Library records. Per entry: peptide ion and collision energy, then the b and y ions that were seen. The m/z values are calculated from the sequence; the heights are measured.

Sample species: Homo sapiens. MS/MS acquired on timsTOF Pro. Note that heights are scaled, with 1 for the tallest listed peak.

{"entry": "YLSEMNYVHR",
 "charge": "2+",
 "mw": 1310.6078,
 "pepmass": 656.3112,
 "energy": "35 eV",
 "peaks": [[312.178,0.212,"y_2"],[411.246,0.500,"y_3"],[493.229,0.500,"b_4"],[688.353,0.827,"y_5"],[819.393,0.250,"y_6"],[948.436,0.596,"y_7"],[1035.468,1.000,"y_8"]]}

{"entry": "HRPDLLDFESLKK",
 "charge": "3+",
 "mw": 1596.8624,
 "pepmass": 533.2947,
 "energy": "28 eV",
 "peaks": [[366.711,0.564,"b_6^2"],[424.225,0.718,"b_7^2"],[475.324,0.551,"y_4"],[506.247,1.000,"b_4"],[562.280,0.641,"b_9^2"],[604.366,0.141,"y_5"],[605.796,0.449,"b_10^2"],[619.331,0.539,"b_5"],[751.435,0.513,"y_6"],[847.442,0.692,"b_7"],[866.462,0.256,"y_7"],[994.510,0.346,"b_8"],[1207.657,0.461,"y_10"],[1210.585,0.154,"b_10"]]}

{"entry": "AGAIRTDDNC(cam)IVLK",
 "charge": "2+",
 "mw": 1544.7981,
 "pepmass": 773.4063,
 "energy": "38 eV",
 "peaks": [[260.197,1.000,"y_2"],[313.187,0.469,"b_4"],[359.265,0.387,"y_3"],[632.380,0.207,"y_5"],[800.390,0.099,"b_8"],[914.433,0.703,"b_9"],[1187.547,0.549,"b_11"],[1286.616,0.207,"b_12"],[1399.700,0.315,"b_13"]]}

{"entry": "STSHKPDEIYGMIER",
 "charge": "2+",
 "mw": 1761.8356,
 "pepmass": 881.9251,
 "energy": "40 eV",
 "peaks": [[304.162,0.294,"y_2"],[413.178,0.162,"b_4"],[417.246,0.114,"y_3"],[541.273,0.377,"b_5"],[605.308,0.101,"y_5"],[638.326,0.057,"b_6"],[753.353,0.232,"b_7"],[768.371,0.092,"y_6"],[881.455,0.105,"y_7"],[882.395,1.000,"b_8"],[995.479,0.048,"b_9"],[1010.498,0.044,"y_8"],[1125.525,0.096,"y_9"],[1222.577,0.105,"y_10"]]}

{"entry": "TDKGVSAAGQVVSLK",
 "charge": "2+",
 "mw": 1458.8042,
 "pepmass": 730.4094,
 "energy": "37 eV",
 "peaks": [[347.229,0.506,"y_3"],[402.198,1.000,"b_4"],[446.297,0.553,"y_4"],[501.267,0.482,"b_5"],[545.366,0.541,"y_5"],[588.299,0.812,"b_6"],[730.373,0.318,"b_8"],[730.446,0.612,"y_7"],[801.483,0.635,"y_8"],[872.520,0.435,"y_9"],[959.552,0.412,"y_10"],[1014.521,0.165,"b_11"],[1058.620,0.565,"y_11"],[1115.642,0.494,"y_12"],[1313.706,0.435,"b_14"]]}

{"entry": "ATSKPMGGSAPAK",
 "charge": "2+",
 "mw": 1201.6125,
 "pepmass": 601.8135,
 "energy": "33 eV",
 "peaks": [[315.203,1.000,"y_3"],[485.272,0.857,"b_5"],[587.315,0.457,"y_7"],[815.408,0.486,"y_9"],[817.387,0.357,"b_9"],[888.424,0.300,"b_10"],[943.503,0.386,"y_10"],[985.477,0.557,"b_11"]]}

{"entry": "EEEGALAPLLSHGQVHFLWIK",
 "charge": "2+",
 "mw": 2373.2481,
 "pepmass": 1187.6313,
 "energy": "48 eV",
 "peaks": [[259.092,0.604,"b_2"],[445.157,0.542,"b_4"],[446.276,0.469,"y_3"],[516.194,0.667,"b_5"],[559.360,0.688,"y_4"],[629.278,0.219,"b_6"],[700.315,1.000,"b_7"],[706.429,0.781,"y_5"],[1023.536,0.396,"b_10"],[1264.695,0.604,"y_10"],[1351.727,0.667,"y_11"],[1432.707,0.323,"b_14"],[1674.948,0.396,"y_14"]]}

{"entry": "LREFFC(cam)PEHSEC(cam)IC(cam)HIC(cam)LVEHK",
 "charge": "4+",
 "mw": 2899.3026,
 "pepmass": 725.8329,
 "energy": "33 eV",
 "peaks": [[270.192,0.527,"b_2"],[284.172,0.382,"y_2"],[347.190,0.550,"b_5^2"],[399.235,0.389,"b_3"],[413.214,0.382,"y_3"],[427.205,0.771,"b_6^2"],[512.283,0.450,"y_4"],[518.274,0.435,"y_8^2"],[540.253,0.389,"b_8^2"],[546.303,0.336,"b_4"],[608.782,0.626,"b_9^2"],[625.367,0.344,"y_5"],[652.298,0.412,"b_10^2"],[654.831,0.595,"y_10^2"],[693.372,0.221,"b_5"],[716.819,0.084,"b_11^2"],[785.397,0.176,"y_6"],[796.835,0.107,"b_12^2"],[799.368,0.519,"y_12^2"],[842.884,0.321,"y_13^2"],[853.377,0.198,"b_13^2"],[853.403,0.412,"b_6"],[898.482,0.412,"y_7"],[911.413,0.634,"y_14^2"],[933.392,0.603,"b_14^2"],[975.935,0.252,"y_15^2"],[1024.461,0.664,"y_16^2"],[1058.464,0.443,"b_16^2"],[1079.498,1.000,"b_8"],[1195.571,0.176,"y_9"]]}

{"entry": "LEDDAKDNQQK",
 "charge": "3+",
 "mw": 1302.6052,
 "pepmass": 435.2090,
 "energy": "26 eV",
 "peaks": [[275.171,0.471,"y_2"],[358.161,0.223,"b_3"],[380.701,1.000,"y_6^2"],[403.230,0.083,"y_3"],[416.220,0.446,"y_7^2"],[473.188,0.223,"b_4"],[473.733,0.521,"y_8^2"],[517.273,0.231,"y_4"],[531.247,0.645,"y_9^2"],[544.225,0.479,"b_5"],[595.768,0.405,"y_10^2"],[632.300,0.198,"y_5"],[672.320,0.264,"b_6"],[760.395,0.421,"y_6"],[787.347,0.091,"b_7"],[831.432,0.521,"y_7"]]}

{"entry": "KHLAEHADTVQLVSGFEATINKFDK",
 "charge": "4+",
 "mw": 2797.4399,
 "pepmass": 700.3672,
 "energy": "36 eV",
 "peaks": [[262.140,0.279,"y_2"],[379.245,0.428,"b_3"],[409.208,0.292,"y_3"],[433.243,0.197,"y_7^2"],[450.282,0.170,"b_4"],[468.761,0.238,"y_8^2"],[502.251,0.279,"b_9^2"],[537.303,0.292,"y_4"],[551.786,0.510,"b_10^2"],[579.325,0.075,"b_5"],[606.817,0.626,"y_10^2"],[615.815,1.000,"b_11^2"],[635.327,0.401,"y_11^2"],[651.346,0.476,"y_5"],[672.357,0.721,"b_12^2"],[678.843,0.442,"y_12^2"],[716.384,0.190,"b_6"],[721.891,0.286,"b_13^2"],[728.378,0.252,"y_13^2"],[764.430,0.354,"y_6"],[765.407,0.612,"b_14^2"],[784.920,0.136,"y_14^2"],[787.421,0.265,"b_7"],[848.949,0.449,"y_15^2"],[865.478,0.408,"y_7"],[867.452,0.272,"b_16^2"],[902.448,0.333,"b_8"],[936.515,0.428,"y_8"],[967.492,0.313,"b_18^2"],[1003.496,0.245,"b_9"],[1065.557,0.306,"y_9"],[1102.564,0.204,"b_10"],[1110.568,0.075,"y_20^2"],[1212.626,0.136,"y_10"],[1269.647,0.252,"y_11"],[1343.707,0.068,"b_12"],[1356.679,0.231,"y_12"]]}

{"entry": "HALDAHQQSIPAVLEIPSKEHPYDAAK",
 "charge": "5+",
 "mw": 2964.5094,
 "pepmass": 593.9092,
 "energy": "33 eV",
 "peaks": [[209.103,0.305,"b_2"],[218.150,0.257,"y_2"],[289.187,0.187,"y_3"],[322.187,0.114,"b_3"],[323.159,0.114,"b_6^2"],[332.669,0.254,"y_6^2"],[387.188,0.413,"b_7^2"],[404.214,0.130,"y_4"],[437.214,0.159,"b_4"],[451.217,0.898,"b_8^2"],[494.733,1.000,"b_9^2"],[508.251,0.152,"b_5"],[529.767,0.178,"y_9^2"],[551.275,0.419,"b_10^2"],[567.277,0.203,"y_5"],[573.283,0.368,"y_10^2"],[599.802,0.321,"b_11^2"],[621.809,0.721,"y_11^2"],[635.320,0.511,"b_12^2"],[645.310,0.543,"b_6"],[664.330,1.000,"y_6"],[678.351,0.187,"y_12^2"],[684.855,0.260,"b_13^2"],[741.397,0.149,"b_14^2"],[742.873,0.149,"y_13^2"],[773.369,0.143,"b_7"],[799.415,0.168,"y_14^2"],[801.389,0.314,"y_7"],[862.460,0.197,"b_16^2"],[884.467,0.165,"y_16^2"],[901.427,0.238,"b_8"],[930.432,0.448,"y_8"],[988.460,0.175,"b_9"],[1101.544,0.178,"b_10"],[1145.559,0.238,"y_10"],[1242.611,0.079,"y_11"]]}